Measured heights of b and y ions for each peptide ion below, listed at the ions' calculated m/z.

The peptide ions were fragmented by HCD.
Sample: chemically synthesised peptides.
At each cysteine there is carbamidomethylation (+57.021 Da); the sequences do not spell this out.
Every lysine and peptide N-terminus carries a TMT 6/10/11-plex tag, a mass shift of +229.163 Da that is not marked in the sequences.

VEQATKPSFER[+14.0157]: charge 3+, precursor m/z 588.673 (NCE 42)
189.135 100 y1
233.126 15 y3^2
318.177 9 y2
329.239 100 b1
458.281 98 b2
465.246 6 y3
503.798 27 y6^2
552.278 6 y4
554.322 9 y7^2
558.345 55 b6^2
586.340 80 b3
589.840 23 y8^2
649.330 54 y5
653.869 41 y9^2
657.377 51 b4
718.391 73 y10^2
723.922 4 b9^2
758.425 41 b5
788.443 10 b10^2
1006.588 11 y6
1107.636 12 y7
1115.682 2 b6
1178.673 13 y8

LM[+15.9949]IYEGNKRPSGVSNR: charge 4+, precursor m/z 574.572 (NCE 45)
175.119 68 y1
289.162 6 y2
343.254 57 b1
358.688 3 y7^2
376.194 11 y3
410.581 3 y9^3
436.738 3 y8^2
448.595 1 y10^3
467.602 20 y11^3
475.262 7 y4
490.290 24 b2
510.616 2 y12^3
532.284 19 y5
564.971 7 y13^3
602.666 7 y14^3
603.374 10 b3
619.316 20 y6
672.389 3 y10^2
700.900 9 y11^2
716.369 100 y7
765.421 8 y12^2
766.437 5 b4
846.953 12 y13^2
895.480 4 b5
903.495 5 y14^2
952.501 8 b6

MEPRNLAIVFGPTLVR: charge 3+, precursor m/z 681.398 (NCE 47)
175.119 100 y1
274.187 9 y2
293.190 2 y5^2
361.211 47 b1
372.207 15 b4^2
387.271 7 y3
429.229 16 b5^2
485.771 10 b6^2
490.253 89 b2
521.289 34 b7^2
577.831 40 b8^2
585.372 6 y5
587.306 4 b3
627.366 21 b9^2
642.393 17 y6
700.900 7 b10^2
729.410 15 b11^2
776.970 6 y14^2
789.462 22 y7
857.450 3 b5
888.530 15 y8
1001.614 9 y9
1041.571 5 b7
1072.651 8 y10
1154.655 3 b8
1185.735 4 y11
1299.778 5 y12

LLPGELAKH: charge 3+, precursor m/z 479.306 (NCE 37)
156.077 76 y1
257.171 10 y2^2
292.690 13 y3^2
343.254 48 b1
349.232 8 y4^2
413.753 1 y5^2
442.264 1 y6^2
456.338 100 b2
490.790 10 y7^2
513.335 39 y2
547.332 1 y8^2
553.391 2 b3
584.372 34 y3
610.413 42 b4
640.921 25 b8^2
697.456 9 y4
739.455 75 b5
826.498 6 y5
852.539 12 b6
883.520 5 y6
923.576 6 b7
980.573 5 y7

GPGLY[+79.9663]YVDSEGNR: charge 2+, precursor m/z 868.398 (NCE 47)
175.119 84 y1
287.192 74 b1
289.162 11 y2
346.183 77 y3
384.244 8 b2
441.266 46 b3
475.226 10 y4
554.350 61 b4
562.258 100 y5
677.285 8 y6
776.353 5 y7
797.380 24 b5
939.417 3 y8
960.443 7 b6
1174.538 2 b8

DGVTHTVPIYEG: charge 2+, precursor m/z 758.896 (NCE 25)
205.082 2 y2
345.197 1 b1
368.145 18 y3
420.724 11 b6^2
470.258 33 b7^2
481.229 1 y4
501.287 2 b3
518.785 11 b8^2
575.327 45 b9^2
578.282 100 y5
602.335 4 b4
656.859 25 b10^2
677.350 5 y6
721.380 39 b11^2
739.394 8 b5
840.441 18 b6
915.457 1 y8
939.510 85 b7
1149.646 3 b9

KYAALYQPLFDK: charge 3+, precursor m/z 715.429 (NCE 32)
375.749 2 b2^2
376.276 22 y1
411.268 6 b3^2
424.758 16 y5^2
446.786 20 b4^2
488.787 1 y6^2
491.303 13 y2
503.328 37 b5^2
584.860 44 b6^2
587.428 1 b1
638.371 26 y3
648.889 100 b7^2
697.416 2 b8^2
750.491 1 b2
751.455 11 y4
753.958 6 b9^2
821.529 2 b3
827.492 1 b10^2
848.508 75 y5
885.006 2 b11^2
892.566 6 b4
976.567 5 y6
1005.650 9 b5
1139.630 5 y7
1168.713 12 b6
1252.714 2 y8
1296.772 12 b7

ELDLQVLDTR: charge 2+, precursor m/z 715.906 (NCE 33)
175.119 8 y1
276.167 100 y2
359.213 11 b1
391.194 2 y3
472.297 4 b2
504.278 1 y4
587.324 26 b3
603.346 1 y5
700.408 7 b4
731.405 2 y6
828.466 13 b5
844.489 11 y7
927.535 8 b6
959.516 2 y8
1040.619 3 b7
1072.600 3 y9
1155.646 24 b8
1256.694 2 b9